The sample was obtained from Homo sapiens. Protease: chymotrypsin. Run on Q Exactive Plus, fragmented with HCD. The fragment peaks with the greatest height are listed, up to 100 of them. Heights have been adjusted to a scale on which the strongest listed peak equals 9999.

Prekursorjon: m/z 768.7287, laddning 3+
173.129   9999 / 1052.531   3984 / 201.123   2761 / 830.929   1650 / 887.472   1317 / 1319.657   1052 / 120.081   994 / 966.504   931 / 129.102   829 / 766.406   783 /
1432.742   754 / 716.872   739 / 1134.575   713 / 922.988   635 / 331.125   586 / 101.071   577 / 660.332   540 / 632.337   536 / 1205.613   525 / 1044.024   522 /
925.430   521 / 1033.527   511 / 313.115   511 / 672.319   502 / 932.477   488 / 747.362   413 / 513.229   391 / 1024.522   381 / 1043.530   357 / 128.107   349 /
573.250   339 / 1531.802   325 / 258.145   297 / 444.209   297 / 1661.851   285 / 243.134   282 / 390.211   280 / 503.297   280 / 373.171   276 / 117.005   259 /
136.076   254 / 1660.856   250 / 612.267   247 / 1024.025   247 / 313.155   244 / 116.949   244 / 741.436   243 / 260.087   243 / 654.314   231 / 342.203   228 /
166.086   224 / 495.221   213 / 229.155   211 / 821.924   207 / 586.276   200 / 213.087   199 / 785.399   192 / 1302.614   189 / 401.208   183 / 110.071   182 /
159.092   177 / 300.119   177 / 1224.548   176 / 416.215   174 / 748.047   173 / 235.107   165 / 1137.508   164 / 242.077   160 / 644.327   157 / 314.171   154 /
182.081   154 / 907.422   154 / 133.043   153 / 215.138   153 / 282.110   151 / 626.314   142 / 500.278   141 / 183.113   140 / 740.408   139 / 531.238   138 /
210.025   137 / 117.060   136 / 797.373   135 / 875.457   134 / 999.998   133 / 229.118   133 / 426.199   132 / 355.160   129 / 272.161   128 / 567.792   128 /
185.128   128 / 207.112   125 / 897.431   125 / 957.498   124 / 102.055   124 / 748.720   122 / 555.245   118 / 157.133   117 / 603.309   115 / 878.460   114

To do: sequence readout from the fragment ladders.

The precursor at m/z 768.7287, charge 3+, has a neutral mass of 2303.164 Da.

From a start of water plus a proton (19.018), the y ions read from the C-terminal end:
y? 390.211: +371.193 = a gap, left open
y? 503.297: +113.086 = L/I
y? 632.337: +129.040 = E
y? 747.362: +115.025 = D
y? 875.457: +128.095 = K
y? 932.477: +57.020 = G
y? 1033.527: +101.050 = T
y? 1134.575: +101.048 = T
y? 1205.613: +71.038 = A
y? 1319.657: +114.044 = N
y? 1432.742: +113.085 = L/I
y? 1531.802: +99.060 = V
y? 1660.856: +129.054 = E
Taking the last y ion from MH+ leaves 643.32 = a gap, left open

b ladder as read from the N-terminus, with a proton (1.007) as the base:
b2 201.123: +200.116 = a mass that would fit L/I + S, or T + V
b3 258.145: +57.022 = G
b4 373.171: +115.026 = D
b6 531.238: +158.067 = a mass that would fit A + S, or G + T
b7 644.327: +113.089 = L/I

These steps get as far as (200.116 Da)GD(158.067 Da)LEVLNATTGKDEL(371.193 Da), leaving the gaps open. Mass does not tell L from I, so L stands for either.

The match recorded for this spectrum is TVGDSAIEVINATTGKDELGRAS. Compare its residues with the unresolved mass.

Gap 200.116 -> TV (200.116)
Gap 158.067 -> SA (158.069)
Gap 371.193 -> GRAS (371.192)
The whole peptide comes to 2303.160 Da, against 2303.164 measured.

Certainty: very high
Peak assignments: 173.129: a2 | 1052.531: y21++ | 201.123: b2 | 830.929: y16++ | 887.472: y17++ | 1319.657: y13 | 966.504: y19++ | 766.406: y15++ | 1432.742: y14 | 716.872: y14++ | 1134.575: y11 | 922.988: y18++ | 331.125: int(GDSA) | 660.332: y13++ | 632.337: y6 | 1205.613: y12 | 1044.024: y21-NH3++ | 1033.527: y10 | 932.477: y9 | 747.362: y7 | 513.229: b6-H2O | 1024.522: y20++ iso1 | 1043.530: y21-H2O++ | 1531.802: y15 | 258.145: b3 | 1661.851: y16 iso1 | 243.134: int(IE) | 390.211: y4 | 503.297: y5 | 373.171: b4 | 1660.856: y16 | 1024.025: y20++ | 260.087: int(GDS) | 342.203: int(IEV) | 821.924: y16-H2O++ | 242.077: int(GDS-H2O) | 644.327: b7 | 314.171: int(AIE) | 215.138: int(IE-CO) | 626.314: b7-H2O | 183.113: b2-H2O | 531.238: b6 | 875.457: y8 | 229.118: int(EV) | 355.160: b4-H2O | 272.161: int(SAI) | 567.792: y11++ | 185.128: int(AI) | 957.498: y19-H2O++ | 102.055: immonium E | 157.133: int(AI-CO) | 603.309: y12++ | 878.460: y17-H2O++